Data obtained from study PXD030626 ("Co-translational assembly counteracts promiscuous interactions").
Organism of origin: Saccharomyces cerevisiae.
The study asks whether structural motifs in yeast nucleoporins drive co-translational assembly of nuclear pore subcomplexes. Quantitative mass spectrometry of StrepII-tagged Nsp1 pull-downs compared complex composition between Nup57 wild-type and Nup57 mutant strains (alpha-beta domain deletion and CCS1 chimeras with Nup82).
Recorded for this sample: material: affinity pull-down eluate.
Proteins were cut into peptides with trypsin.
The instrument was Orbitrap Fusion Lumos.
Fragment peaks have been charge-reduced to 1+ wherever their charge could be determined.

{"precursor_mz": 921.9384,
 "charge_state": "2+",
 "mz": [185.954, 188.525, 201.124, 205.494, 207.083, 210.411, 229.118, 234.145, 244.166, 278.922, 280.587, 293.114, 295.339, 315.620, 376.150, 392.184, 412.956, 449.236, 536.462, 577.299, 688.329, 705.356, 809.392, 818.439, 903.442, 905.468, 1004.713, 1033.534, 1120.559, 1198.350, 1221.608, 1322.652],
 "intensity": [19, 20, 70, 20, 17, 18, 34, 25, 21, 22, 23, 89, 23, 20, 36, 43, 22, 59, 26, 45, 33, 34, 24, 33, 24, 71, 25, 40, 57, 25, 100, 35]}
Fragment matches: y2 +SK (234.145), y4 +TN (449.236), y5 +Q (577.299), y6 +Q (705.356), y7 +L (818.439), y8 +S (905.468), y9 +Q (1033.534), y10 +S (1120.559), y11 +T (1221.608), y12 +T (1322.652), b2 +DL (229.118), b3 +Y (392.184), y6-NH3 (688.329), a2 (201.124), internal-YE (293.114)
Top candidate: DLYETTSQSLQQTNSK (99%)
PTMs: none
Monoisotopic mass: 1841.8643 Da
Bond coverage: 12 of 15
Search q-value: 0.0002
Source protein: Protein MLP1 (MLP1, Q02455)
Organism: Saccharomyces cerevisiae
Order not fixed by the main ion series: D1-L2, T13-N14, S15-K16